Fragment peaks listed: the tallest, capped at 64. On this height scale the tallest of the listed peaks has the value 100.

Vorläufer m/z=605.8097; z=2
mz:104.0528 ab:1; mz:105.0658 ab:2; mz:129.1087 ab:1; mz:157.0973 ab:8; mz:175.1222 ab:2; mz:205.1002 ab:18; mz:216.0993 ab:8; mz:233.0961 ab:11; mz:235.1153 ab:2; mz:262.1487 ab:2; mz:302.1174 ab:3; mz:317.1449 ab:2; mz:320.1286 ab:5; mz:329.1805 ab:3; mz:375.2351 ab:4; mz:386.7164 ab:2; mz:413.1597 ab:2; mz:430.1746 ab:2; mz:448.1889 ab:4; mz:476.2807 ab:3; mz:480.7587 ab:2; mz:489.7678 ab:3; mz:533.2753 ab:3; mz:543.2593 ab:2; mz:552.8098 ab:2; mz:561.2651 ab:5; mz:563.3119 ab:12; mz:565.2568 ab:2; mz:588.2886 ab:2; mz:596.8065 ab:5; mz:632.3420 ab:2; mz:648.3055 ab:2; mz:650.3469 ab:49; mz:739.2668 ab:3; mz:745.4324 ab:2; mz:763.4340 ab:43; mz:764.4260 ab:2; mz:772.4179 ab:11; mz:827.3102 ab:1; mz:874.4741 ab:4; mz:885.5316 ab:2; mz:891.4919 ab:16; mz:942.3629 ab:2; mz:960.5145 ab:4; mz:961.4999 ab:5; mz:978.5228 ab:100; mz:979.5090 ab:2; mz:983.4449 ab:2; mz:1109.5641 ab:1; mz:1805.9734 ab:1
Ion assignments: [(175.12, "y1 +R"), (262.15, "y2 +S"), (375.24, "y3 +L"), (476.28, "y4 +T"), (563.31, "y5 +S"), (650.35, "y6 +S"), (763.43, "y7 +L"), (891.49, "y8 +Q"), (978.52, "y9 +S"), (489.77, "y9++"), (1109.56, "y10 +M"), (233.10, "b2 +TM"), (320.13, "b3 +S"), (448.19, "b4 +Q"), (561.27, "b5 +L"), (648.31, "b6 +S"), (632.34, "y6-H2O"), (745.43, "y7-H2O"), (874.47, "y8-NH3"), (960.51, "y9-H2O"), (961.50, "y9-NH3"), (480.76, "y9-H2O++"), (302.12, "b3-H2O"), (430.17, "b4-H2O"), (543.26, "b5-H2O"), (205.10, "a2"), (533.28, "a5"), (596.81, "prec-H2O++"), (216.10, "internal SQ"), (329.18, "internal SQL"), (104.05, "imm(M)")]
Leading candidate: TMSQLSSTLSR (99%)
Elemental formula: C48H87N15O19S | Monoisotopic mass: 1209.6023 Da | Mass error: +2.1 ppm | Matched intensity: 87% | Bond coverage: 10 of 10 | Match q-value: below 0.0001

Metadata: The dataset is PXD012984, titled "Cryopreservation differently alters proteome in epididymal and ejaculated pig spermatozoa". The sample was prepared from Sus scrofa domesticus. Digestion was done with trypsin. Measurements were performed with TripleTOF 5600 as the instrument.